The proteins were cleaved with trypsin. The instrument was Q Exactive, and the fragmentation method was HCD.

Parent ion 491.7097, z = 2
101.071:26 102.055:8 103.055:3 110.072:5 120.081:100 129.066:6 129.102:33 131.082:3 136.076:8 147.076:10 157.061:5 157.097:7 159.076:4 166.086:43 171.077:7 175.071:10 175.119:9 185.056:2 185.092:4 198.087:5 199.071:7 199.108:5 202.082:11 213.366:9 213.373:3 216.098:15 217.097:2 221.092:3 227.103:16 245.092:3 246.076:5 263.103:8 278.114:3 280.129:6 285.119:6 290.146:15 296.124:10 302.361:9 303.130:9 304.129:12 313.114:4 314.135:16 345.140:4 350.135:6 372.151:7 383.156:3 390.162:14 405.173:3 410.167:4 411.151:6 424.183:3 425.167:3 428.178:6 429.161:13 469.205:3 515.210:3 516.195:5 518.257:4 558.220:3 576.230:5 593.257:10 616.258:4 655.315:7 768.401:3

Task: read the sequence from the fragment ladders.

The precursor ion (m/z 491.7097, charge 2+) has a neutral mass of 981.405 Da.

y ladder from the C-terminus, baseline water + proton = 19.018:
y1 166.086: +147.068 = F
y2 280.129: +114.043 = N
y(n) 593.257: +313.128 = a gap, left open
From the final y ion to the whole peptide (MH+): 389.16 = a gap, left open

b series, N-terminal end first, starting from the mass of a proton (1.007):
b2 175.071: +174.064 = possibly S + S
b3 303.130: +128.059 = Q
b4 390.162: +87.032 = S
b6 616.258: +226.096 = a gap that may be E + P (this step gives no order)
From the last b ion up to MH+ less water: 348.14 = a gap, left open

The complement of y 280.129 lies 87.03 from b 616.258: S

From these steps alone: [174.064 Da]QS[226.096 Da]SNF.

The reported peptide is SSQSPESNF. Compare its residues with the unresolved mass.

- SS: calculated 174.064, observed 174.064
- PE: calculated 226.095, observed 226.096
Peptide mass: 981.404 Da (calculated).

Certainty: 99%
Fragment annotation:
m/z 166.09: y1
m/z 280.13: y2
m/z 593.26: y5
m/z 175.07: b2
m/z 303.13: b3
m/z 390.16: b4
m/z 616.26: b6
m/z 263.10: y2-NH3
m/z 350.14: y3-NH3
m/z 576.23: y5-NH3
m/z 157.06: b2-H2O
m/z 285.12: b3-H2O
m/z 372.15: b4-H2O
m/z 469.21: b5-H2O
m/z 147.08: a2
m/z 157.10: int. SP-CO
m/z 185.09: int. SP
m/z 198.09: int. SQ-H2O
m/z 199.11: int. PE-CO
m/z 202.08: int. SN
m/z 216.10: int. SQ
m/z 227.10: int. PE
m/z 296.12: int. SPE-H2O
m/z 314.14: int. SPE
m/z 428.18: int. PESN
m/z 101.07: Imm-Q
m/z 102.06: Imm-E
m/z 120.08: Imm-F